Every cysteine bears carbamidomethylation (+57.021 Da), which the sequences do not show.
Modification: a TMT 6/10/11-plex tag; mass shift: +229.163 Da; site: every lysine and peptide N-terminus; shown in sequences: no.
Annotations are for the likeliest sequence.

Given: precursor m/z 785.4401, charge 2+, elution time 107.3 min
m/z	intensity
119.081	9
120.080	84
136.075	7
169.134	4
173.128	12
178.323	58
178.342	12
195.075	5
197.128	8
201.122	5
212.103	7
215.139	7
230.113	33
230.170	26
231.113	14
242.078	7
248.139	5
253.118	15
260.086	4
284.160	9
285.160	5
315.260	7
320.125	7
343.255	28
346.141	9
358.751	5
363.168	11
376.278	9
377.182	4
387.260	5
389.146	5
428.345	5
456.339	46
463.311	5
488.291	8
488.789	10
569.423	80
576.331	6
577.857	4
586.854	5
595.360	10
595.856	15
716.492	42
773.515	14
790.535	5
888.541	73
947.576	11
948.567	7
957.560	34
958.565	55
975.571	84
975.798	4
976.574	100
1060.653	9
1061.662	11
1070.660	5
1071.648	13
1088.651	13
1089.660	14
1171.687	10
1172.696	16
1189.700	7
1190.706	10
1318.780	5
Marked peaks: immonium F 120.080, int(SI-CO) 173.128, int(IT-H2O) 197.128, int(SI) 201.122, int(TQ-H2O) 212.103, int(IT) 215.139, int(TQ) 230.113, intact tag 230.170, int(GDS-H2O) 242.078, y2 253.118, int(GDS) 260.086, a1 315.260, int(FGD) 320.125, b1 343.255, y3-H2O 363.168, int(TQF) 377.182, a2 428.345, b2 456.339, b3 569.423, b4 716.492, b5 773.515, b6 888.541, a7 947.576, b7-H2O 957.560, b7 975.571, b7 isotope 976.574, b8 1088.651, b8 isotope 1089.660, b9-H2O 1171.687, b9 1189.700, b9 isotope 1190.706
Peptide: LLLFGDSITQFS
Probability correct: 99%
Modifications: only the fixed ones; Elemental formula: C71[13C]4H117N14[15N]O21; Theoretical neutral mass: 1568.8653 Da; Mass error: +0.2 ppm; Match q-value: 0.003; Protein: Isoamyl acetate-hydrolyzing esterase 1 homolog (IAH1, Q2TAA2)

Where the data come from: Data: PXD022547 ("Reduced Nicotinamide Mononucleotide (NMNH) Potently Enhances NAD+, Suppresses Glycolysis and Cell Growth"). Derived from Homo sapiens. The sample: material: cultured cells. Proteins were digested with trypsin. Mass spectrometer Orbitrap Fusion Lumos, fragmentation HCD.